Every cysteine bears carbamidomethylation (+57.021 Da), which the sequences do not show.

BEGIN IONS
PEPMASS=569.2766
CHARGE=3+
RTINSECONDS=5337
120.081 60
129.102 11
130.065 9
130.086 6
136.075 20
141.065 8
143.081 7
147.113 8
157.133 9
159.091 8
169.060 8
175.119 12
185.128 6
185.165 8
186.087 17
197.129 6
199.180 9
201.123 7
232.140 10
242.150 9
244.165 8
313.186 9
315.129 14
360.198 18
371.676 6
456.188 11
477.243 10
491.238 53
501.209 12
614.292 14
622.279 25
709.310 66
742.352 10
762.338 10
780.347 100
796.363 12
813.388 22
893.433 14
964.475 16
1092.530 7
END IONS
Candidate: ANEWIQAIASMMQGR
Probability correct: 99%
Modified residues: none
Formula: C72H116N22O22S2
Mass error: +0.2 ppm
Explained intensity: 71%
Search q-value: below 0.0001
Organism: Nasonia vitripennis
Peak annotations: internal-AI-CO (157.133) | immonium W (159.091) | b2-NH3 (169.060) | y1 (175.119) | internal-AI (185.128) | b2 (186.087) | y2 (232.140) | internal-IQ (242.150) | internal-IQA (313.186) | b3 (315.129) | y3 (360.198) | y4 (491.238) | b4 (501.209) | b5 (614.292) | y5 (622.279) | y6 (709.310) | b6 (742.352) | y7-H2O (762.338) | y7 (780.347) | b7-NH3 (796.363) | b7 (813.388) | y8 (893.433) | y9 (964.475) | y10 (1092.530)

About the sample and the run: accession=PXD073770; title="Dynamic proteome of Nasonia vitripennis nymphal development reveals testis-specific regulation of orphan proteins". The biological source of the sample is Nasonia vitripennis. Digestion of the proteins employed trypsin. Mass spectrometer: Q Exactive HF.